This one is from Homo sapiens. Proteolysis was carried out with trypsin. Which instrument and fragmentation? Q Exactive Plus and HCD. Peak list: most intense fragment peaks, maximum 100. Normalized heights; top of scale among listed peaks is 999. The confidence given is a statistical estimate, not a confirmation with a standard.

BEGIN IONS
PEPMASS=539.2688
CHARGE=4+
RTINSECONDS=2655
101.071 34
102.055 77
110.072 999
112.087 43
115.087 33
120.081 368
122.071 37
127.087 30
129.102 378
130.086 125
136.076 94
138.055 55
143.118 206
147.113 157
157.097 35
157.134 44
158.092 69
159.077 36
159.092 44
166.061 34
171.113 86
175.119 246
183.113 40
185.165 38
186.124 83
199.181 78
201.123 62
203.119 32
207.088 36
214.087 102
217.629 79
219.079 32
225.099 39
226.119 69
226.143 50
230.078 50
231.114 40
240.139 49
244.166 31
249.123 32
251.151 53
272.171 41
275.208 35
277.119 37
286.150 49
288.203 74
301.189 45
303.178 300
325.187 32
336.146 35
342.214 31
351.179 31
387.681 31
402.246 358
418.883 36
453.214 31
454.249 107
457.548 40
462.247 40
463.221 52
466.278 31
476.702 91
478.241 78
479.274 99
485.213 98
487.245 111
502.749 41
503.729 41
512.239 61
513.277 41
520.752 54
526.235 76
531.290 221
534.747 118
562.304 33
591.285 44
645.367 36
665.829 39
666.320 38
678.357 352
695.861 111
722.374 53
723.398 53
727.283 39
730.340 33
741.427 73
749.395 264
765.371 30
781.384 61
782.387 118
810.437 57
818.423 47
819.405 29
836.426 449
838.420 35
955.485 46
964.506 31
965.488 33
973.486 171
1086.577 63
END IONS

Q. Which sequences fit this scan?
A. KNVHM(ox)NDNVLHSAFEVGAR - very strong

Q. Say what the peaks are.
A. y1 at 175.12; y3 at 303.18; y4 at 402.25; y5 at 531.29; y6 at 678.36; y7 at 749.40; y8 at 836.43; y9 at 973.49; y9 2+ at 487.25; y10 at 1086.58; b3 at 342.21; b4 at 479.27; b4 2+ at 240.14; b8 2+ at 485.21; b9 2+ at 534.75; b10 2+ at 591.29; y1-NH3 at 158.09; y3-NH3 at 286.15; y5-H2O at 513.28; y8-H2O at 818.42; y8-NH3 at 819.41; y9-H2O at 955.49; y9-H2O 2+ at 478.24; b2-NH3 at 226.12; b3-NH3 at 325.19; b4-NH3 at 462.25; b8-NH3 2+ at 476.70; b9-NH3 2+ at 526.24; b13-NH3 2+ at 730.34; internal VG-CO at 129.10; internal VG at 157.10; internal SA at 159.08; internal HS-H2O at 207.09; internal HS at 225.10; internal ND at 230.08; internal FE-CO at 249.12; internal LH at 251.15; internal FE at 277.12; internal NVH at 351.18; imm E at 102.06; imm H at 110.07; imm R-NH3 at 112.09; imm F at 120.08

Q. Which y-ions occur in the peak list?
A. y1, y3, y4, y5, y6, y7, y8, y9 and y10.

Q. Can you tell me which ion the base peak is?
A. Peak m/z 110.072 -> imm H: the immonium ion of histidine.

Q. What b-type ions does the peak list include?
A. b3, b4, b8, b9 and b10.